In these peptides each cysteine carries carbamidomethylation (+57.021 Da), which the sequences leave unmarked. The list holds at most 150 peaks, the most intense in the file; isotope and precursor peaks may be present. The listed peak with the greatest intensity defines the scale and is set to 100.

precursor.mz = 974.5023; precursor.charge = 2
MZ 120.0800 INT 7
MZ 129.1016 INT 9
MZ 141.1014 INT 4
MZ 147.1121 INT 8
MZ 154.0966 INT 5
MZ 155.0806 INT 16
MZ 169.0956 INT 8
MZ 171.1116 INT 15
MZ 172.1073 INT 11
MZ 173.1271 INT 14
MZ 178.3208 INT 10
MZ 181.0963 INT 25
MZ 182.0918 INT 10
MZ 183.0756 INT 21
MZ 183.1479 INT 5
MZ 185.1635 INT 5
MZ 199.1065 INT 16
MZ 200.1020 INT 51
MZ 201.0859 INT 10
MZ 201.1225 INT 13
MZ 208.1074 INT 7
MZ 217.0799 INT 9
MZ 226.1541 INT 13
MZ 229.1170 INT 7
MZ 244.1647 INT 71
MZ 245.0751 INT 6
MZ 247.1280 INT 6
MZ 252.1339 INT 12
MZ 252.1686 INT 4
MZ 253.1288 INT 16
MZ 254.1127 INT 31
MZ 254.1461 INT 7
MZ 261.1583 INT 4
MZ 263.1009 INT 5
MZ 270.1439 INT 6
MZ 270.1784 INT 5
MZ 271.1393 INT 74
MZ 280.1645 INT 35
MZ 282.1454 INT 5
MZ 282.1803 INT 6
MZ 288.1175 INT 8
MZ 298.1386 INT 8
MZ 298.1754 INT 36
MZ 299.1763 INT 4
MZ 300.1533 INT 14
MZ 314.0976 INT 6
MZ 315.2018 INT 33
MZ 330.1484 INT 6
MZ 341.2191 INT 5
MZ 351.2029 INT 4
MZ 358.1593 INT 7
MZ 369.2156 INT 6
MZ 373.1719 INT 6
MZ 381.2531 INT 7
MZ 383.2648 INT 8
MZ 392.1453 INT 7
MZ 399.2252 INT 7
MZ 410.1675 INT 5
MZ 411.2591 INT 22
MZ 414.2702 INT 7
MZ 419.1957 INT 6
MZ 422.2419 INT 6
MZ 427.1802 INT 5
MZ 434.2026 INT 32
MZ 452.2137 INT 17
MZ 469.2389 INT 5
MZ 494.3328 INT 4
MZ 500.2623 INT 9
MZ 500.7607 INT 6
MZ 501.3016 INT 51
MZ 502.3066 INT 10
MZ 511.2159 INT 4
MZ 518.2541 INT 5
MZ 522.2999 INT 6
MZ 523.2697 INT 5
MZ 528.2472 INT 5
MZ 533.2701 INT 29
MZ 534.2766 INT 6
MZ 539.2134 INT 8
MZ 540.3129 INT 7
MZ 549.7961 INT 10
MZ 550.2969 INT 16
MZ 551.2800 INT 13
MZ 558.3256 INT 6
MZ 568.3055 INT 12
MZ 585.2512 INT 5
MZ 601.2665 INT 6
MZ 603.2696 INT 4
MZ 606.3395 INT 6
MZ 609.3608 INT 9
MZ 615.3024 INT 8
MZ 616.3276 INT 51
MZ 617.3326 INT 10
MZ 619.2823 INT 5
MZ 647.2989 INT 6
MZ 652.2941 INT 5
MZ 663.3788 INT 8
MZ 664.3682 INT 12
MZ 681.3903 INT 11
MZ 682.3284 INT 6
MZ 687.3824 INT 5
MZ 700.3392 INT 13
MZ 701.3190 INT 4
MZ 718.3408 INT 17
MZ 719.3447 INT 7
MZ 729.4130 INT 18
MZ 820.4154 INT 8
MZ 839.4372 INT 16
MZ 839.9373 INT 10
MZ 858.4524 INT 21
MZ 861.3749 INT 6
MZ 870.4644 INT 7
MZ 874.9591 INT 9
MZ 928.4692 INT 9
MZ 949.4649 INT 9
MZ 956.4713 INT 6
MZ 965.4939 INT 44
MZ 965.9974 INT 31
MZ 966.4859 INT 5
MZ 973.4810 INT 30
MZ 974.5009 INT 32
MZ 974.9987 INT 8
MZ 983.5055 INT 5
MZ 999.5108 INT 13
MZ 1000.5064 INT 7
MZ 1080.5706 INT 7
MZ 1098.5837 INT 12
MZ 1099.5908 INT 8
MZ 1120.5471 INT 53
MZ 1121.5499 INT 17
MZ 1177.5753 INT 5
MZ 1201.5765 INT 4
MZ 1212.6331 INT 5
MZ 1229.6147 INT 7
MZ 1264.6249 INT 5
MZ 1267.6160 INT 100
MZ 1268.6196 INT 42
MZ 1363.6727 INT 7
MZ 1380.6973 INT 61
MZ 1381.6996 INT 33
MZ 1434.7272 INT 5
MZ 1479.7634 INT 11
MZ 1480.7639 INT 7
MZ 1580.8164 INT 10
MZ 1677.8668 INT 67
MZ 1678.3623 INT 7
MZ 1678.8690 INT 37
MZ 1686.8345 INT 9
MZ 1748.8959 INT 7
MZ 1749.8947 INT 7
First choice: QAAPTVIFFDEIDSVAPK, probability 99%
PTMs: none | Share of listed intensity explained: 71% | Bonds covered: 15 of 17 | Order not shown by the fragments: Q1-A2, F9-D10
Annotated peaks: [(120.0800, "imm(F)"), (129.1016, "y(1)-H2O"), (141.1014, "int AP-CO"), (147.1121, "y(1)"), (169.0956, "int AP"), (171.1116, "int VA"), (172.1073, "a(2)"), (173.1271, "int TV-CO"), (181.0963, "int PT-H2O"), (182.0918, "b(2)-H2O"), (183.0756, "b(2)-NH3"), (199.1065, "int PT"), (200.1020, "b(2)"), (201.1225, "int TV"), (217.0799, "int DE-CO"), (226.1541, "y(2)-H2O"), (229.1170, "int ID"), (244.1647, "y(2)"), (245.0751, "int DE"), (252.1339, "int APT-H2O"), (253.1288, "b(3)-H2O"), (254.1127, "b(3)-NH3"), (261.1583, "int IF"), (263.1009, "int FD"), (270.1439, "int APT"), (271.1393, "b(3)"), (298.1754, "y(3)-NH3"), (299.1763, "y(3)-NH3 isotope"), (315.2018, "y(3)"), (358.1593, "int DEI"), (373.1719, "int DSVA"), (392.1453, "int FDE"), (410.1675, "int FFD"), (411.2591, "int PTVI"), (414.2702, "y(4)"), (452.2137, "b(5)-NH3"), (469.2389, "b(5)"), (501.3016, "y(5)"), (502.3066, "y(5) isotope"), (539.2134, "int FFDE"), (540.3129, "a(6)"), (550.2969, "b(6)-H2O"), (551.2800, "b(6)-NH3"), (558.3256, "int PTVIF"), (568.3055, "b(6)"), (616.3276, "y(6)"), (617.3326, "y(6) isotope"), (663.3788, "b(7)-H2O"), (664.3682, "b(7)-NH3"), (681.3903, "b(7)"), (729.4130, "y(7)"), (839.4372, "y(15)^2+"), (839.9373, "y(15)^2+ isotope"), (858.4524, "y(8)"), (874.9591, "y(16)^2+"), (965.4939, "precursor-H2O^2+"), (965.9974, "precursor-H2O^2+ isotope"), (974.5009, "precursor^2+"), (974.9987, "precursor^2+ isotope"), (1120.5471, "y(10)"), (1121.5499, "y(10) isotope"), (1201.5765, "b(11)-H2O"), (1267.6160, "y(11)"), (1268.6196, "y(11) isotope"), (1363.6727, "y(12)-NH3"), (1380.6973, "y(12)"), (1381.6996, "y(12) isotope"), (1479.7634, "y(13)"), (1480.7639, "y(13) isotope"), (1580.8164, "y(14)"), (1677.8668, "y(15)"), (1678.8690, "y(15) isotope"), (1686.8345, "b(16)-H2O"), (1748.8959, "y(16)"), (1749.8947, "y(16) isotope")]

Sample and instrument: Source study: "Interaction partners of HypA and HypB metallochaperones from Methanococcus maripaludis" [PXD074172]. The sample derives from Methanococcus maripaludis. Experimental condition: material: Strep-Tactin affinity-purified protein complexes. Digestion: trypsin. Source instrument: Orbitrap Fusion Lumos.